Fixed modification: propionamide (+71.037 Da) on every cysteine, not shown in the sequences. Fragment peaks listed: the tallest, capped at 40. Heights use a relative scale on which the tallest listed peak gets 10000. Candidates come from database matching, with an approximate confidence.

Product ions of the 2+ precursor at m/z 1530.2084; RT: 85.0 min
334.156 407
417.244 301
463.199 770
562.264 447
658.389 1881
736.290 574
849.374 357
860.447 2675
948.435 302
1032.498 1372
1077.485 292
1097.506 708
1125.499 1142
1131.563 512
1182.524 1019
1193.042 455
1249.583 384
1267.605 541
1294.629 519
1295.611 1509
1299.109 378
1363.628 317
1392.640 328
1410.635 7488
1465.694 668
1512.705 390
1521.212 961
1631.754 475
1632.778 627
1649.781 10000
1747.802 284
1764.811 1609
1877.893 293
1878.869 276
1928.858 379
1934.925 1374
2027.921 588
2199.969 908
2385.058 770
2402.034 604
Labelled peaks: 417.24 y3 +LER, 658.39 y5 +LQ, 860.45 y7 +SD, 1032.50 y9 +GD, 1131.56 y10 +V, 1294.63 y11 +Y, 1465.69 y13 +GN, 1649.78 y15 +PS, 1764.81 y16 +D, 1877.89 y17 +I, 1934.93 y18 +G, 2385.06 y22, 1193.04 y22²⁺, 1249.58 y23²⁺ +I, 1299.11 y24²⁺ +V, 1363.63 y25²⁺ +E, 334.16 b2 +FW, 463.20 b3 +E, 562.26 b4 +V, 1125.50 b9, 1182.52 b10 +G, 1295.61 b11 +I, 1410.64 b12 +D, 1928.86 b17, 2027.92 b18 +V, 2199.97 b20 +GD, 2402.03 b22 +SD, 1631.75 y15-H2O, 1392.64 b12-H2O, 1097.51 a9, 1267.61 a11, 1521.21 precursor-H2O²⁺
Candidate peptides:
  FWEVISD[Dehydrated]EHGIDPSGNYVGDSDLQLER (low, 50%)
  FWEVIS[Dehydrated]DEHGIDPSGNYVGDSDLQLER (very low, 20%)
  FWEVISDE[Dehydrated]HGIDPSGNYVGDSDLQLER (very low, 20%)
Positional isomers that this scan does not fully resolve.
Taxon: Homo sapiens; Measured neutral mass: 3058.402 Da

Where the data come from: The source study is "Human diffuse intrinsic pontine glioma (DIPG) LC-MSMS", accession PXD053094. The sample under study is from Homo sapiens. Recorded for this sample: material: anti-Flag immunoprecipitate from whole-cell lysate; extract: Flag affinity pull-down, SDS-PAGE gel bands. Protease used: trypsin. Spectra were recorded on Q Exactive HF using HCD fragmentation.